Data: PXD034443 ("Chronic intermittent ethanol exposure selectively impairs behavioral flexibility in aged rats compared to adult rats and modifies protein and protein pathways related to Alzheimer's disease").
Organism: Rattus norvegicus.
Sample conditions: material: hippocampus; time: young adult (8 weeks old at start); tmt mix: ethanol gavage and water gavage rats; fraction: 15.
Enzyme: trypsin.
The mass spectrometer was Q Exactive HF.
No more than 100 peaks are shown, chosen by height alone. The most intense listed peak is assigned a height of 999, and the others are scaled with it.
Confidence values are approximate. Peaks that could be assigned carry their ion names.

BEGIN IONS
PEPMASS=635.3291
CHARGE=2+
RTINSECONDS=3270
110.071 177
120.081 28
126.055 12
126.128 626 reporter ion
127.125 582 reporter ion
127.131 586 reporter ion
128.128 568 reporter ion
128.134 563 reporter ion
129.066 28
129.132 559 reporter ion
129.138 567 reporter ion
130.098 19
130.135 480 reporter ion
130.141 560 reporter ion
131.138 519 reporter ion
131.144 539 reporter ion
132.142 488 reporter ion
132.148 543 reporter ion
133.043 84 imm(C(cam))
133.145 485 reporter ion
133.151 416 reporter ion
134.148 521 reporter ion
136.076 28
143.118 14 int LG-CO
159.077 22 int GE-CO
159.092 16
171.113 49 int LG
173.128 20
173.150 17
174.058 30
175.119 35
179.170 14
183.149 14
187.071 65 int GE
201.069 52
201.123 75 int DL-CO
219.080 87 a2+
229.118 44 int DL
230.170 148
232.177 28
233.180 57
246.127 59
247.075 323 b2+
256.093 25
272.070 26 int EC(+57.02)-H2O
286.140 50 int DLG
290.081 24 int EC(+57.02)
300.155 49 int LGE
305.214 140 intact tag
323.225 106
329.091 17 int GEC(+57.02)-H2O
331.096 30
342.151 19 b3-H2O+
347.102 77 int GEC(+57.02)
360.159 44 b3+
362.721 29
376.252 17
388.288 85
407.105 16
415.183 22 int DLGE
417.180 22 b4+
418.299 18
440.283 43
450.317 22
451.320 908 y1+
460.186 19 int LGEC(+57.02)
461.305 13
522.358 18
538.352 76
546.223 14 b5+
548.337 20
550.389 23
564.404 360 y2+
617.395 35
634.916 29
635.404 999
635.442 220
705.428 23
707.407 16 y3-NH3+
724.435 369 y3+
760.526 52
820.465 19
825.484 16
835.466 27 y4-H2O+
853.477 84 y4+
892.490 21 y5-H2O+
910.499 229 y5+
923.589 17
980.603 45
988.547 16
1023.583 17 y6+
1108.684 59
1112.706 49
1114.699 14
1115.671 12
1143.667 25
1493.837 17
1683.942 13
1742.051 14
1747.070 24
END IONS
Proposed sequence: MDLGEC(+57.02)LK(+304.21), very high, 99%
Modified residues: carbamidomethylation on C6 and a TMTpro tag on K8
Calculated mass: 1268.6429 Da
Mass error: +0.6 ppm
Share of listed intensity explained: 80%
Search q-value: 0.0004
Organism: Rattus norvegicus
Residues whose order the peaks leave open: M1-D2